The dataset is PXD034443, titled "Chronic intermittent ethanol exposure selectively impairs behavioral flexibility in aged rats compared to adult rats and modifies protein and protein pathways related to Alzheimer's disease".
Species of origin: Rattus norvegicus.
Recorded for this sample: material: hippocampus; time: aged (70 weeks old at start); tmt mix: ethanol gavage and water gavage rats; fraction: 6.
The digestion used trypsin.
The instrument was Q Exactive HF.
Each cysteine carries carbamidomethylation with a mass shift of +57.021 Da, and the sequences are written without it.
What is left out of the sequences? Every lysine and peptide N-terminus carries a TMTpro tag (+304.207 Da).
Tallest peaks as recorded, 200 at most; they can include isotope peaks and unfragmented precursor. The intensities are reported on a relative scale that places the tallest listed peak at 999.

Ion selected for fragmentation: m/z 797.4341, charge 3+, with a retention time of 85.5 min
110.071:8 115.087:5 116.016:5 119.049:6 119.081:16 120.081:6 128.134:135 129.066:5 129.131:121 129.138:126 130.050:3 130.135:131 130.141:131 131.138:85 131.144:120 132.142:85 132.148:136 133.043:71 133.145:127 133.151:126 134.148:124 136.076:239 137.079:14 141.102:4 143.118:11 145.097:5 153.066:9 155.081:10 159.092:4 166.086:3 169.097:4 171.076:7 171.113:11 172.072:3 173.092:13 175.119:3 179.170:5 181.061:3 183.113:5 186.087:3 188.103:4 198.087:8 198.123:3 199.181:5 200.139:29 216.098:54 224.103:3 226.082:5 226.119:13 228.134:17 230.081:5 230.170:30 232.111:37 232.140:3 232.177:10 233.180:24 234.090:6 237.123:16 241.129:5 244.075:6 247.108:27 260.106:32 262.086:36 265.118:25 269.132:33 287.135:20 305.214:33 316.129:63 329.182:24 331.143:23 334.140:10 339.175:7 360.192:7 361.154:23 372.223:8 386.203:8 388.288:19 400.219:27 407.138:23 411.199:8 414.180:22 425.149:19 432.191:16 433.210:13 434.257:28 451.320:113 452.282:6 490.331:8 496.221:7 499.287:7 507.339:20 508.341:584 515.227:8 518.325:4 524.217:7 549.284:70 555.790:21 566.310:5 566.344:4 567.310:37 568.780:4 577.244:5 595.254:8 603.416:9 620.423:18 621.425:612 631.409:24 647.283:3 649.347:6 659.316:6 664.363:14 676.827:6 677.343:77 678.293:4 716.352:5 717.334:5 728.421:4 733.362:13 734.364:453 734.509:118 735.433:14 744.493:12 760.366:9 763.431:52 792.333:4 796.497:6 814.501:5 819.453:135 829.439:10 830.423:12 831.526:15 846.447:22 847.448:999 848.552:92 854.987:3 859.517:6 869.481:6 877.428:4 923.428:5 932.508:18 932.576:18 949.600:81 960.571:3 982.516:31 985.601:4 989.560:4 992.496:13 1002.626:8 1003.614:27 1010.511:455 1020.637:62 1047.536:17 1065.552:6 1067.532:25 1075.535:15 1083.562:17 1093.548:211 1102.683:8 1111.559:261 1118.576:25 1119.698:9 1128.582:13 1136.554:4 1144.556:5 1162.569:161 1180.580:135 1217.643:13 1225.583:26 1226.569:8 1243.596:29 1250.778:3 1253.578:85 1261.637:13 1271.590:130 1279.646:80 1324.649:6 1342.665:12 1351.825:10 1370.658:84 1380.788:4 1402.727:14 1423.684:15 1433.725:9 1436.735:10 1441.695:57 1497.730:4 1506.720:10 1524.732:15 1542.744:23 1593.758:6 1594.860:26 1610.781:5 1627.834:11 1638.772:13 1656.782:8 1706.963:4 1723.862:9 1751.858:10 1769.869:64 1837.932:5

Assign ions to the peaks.
451.320 = y1 | 508.341 = y2 | 621.425 = y3 | 734.509 = y4 | 848.552 = y5 | 949.600 = y6 | 1020.637 = y7 | 1119.698 = y8 | 1380.788 = y10 | 434.257 = b1 | 549.284 = b2 | 677.343 = b3 | 734.364 = b4 | 847.448 = b5 | 1010.511 = b6 | 1111.559 = b7 | 1271.590 = b8 | 1370.658 = b9 | 1441.695 = b10 | 1542.744 = b11 | 1656.782 = b12 | 1769.869 = b13 | 490.331 = y2-H2O | 603.416 = y3-H2O | 831.526 = y5-NH3 | 932.576 = y6-NH3 | 1002.626 = y7-H2O | 1003.614 = y7-NH3 | 1102.683 = y8-NH3 | 716.352 = b4-H2O | 717.334 = b4-NH3 | 829.439 = b5-H2O | 830.423 = b5-NH3 | 992.496 = b6-H2O | 1093.548 = b7-H2O | 1253.578 = b8-H2O | 1423.684 = b10-H2O | 1524.732 = b11-H2O | 1638.772 = b12-H2O | 1751.858 = b13-H2O | 649.347 = a3 | 819.453 = a5 | 982.516 = a6 | 1083.562 = a7 | 1243.596 = a8 | 1342.665 = a9 | 143.118 = internal GI-CO | 145.097 = internal AT-CO | 155.081 = internal AT-H2O | 171.113 = internal GI | 173.092 = internal AT | 186.087 = internal QG | 188.103 = internal TN-CO | 198.087 = internal TN-H2O | 200.139 = internal NI-CO | 216.098 = internal TN | 228.134 = internal NI | 232.111 = internal CV-CO | 234.090 = internal TC-CO | 237.123 = internal YT-CO | 244.075 = internal TC-H2O | 247.108 = internal YT-H2O | 260.106 = internal CV | 262.086 = internal TC | 265.118 = internal YT | 287.135 = internal ATN | 329.182 = internal TNI | 331.143 = internal CVA | 361.154 = internal TCV | 386.203 = internal VATN | 400.219 = internal ATNI | 407.138 = internal YTC-H2O | 425.149 = internal YTC | 432.191 = internal TCVA | 524.217 = internal YTCV | 133.043 = Imm-C(cam) | 136.076 = Imm-Y | 305.214 = tag ion | 128.134 = tag reporter | 129.131 = tag reporter | 129.138 = tag reporter | 130.135 = tag reporter | 130.141 = tag reporter | 131.138 = tag reporter | 131.144 = tag reporter | 132.142 = tag reporter | 132.148 = tag reporter | 133.145 = tag reporter | 133.151 = tag reporter | 134.148 = tag reporter | 137.079 = Imm-Y M+1

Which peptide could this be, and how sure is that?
{"EDQGIYTCVATNILGK": 0.99}
Probable co-eluting peptide: FDPVPQGQVADGFFLHVGR, charge 3, m/z 797.42; its peaks: 175.119 = y1 | 232.140 = y2 | 567.310 = b2 | 664.363 = b3 | 728.421 = y6 | 763.431 = b4 | 932.508 = y8 | 1047.536 = y9 | 1118.576 = y10 | 1217.643 = y11 | 1402.727 = y13 | 1627.834 = y15